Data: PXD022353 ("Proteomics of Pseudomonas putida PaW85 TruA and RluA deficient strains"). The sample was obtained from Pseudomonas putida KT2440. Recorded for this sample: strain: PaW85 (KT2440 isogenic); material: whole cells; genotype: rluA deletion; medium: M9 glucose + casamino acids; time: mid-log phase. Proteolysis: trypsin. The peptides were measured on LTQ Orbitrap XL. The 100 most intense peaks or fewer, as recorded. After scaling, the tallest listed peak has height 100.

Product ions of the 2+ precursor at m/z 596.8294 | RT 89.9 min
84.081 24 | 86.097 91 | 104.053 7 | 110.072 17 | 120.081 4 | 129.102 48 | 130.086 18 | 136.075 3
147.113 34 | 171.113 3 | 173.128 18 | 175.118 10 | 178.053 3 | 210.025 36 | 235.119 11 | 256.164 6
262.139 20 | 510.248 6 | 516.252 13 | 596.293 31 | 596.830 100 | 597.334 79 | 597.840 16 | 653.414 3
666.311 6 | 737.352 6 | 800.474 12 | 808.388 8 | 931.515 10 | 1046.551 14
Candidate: VANRVIFMDK
P(correct): 99%
Also possible: none
Formula: C53H89N15O14S
Calculated mass: 1191.6434 Da
Precursor error: +0.7 ppm
Cleavages seen: 5 of 9
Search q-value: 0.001
Stretches of unproven order: V1-A2, N3-I6
Annotation: 84.081 Imm-K-NH3; 86.097 Imm-L/I; 104.053 Imm-M; 120.081 Imm-F; 129.102 y_1-H2O; 130.086 y_1-NH3; 147.113 y_1; 171.113 b_2; 262.139 y_2; 596.830 prec²⁺; 597.334 prec²⁺ M+1; 597.840 prec²⁺ M+2; 653.414 b_6; 800.474 b_7; 931.515 b_8; 1046.551 b_9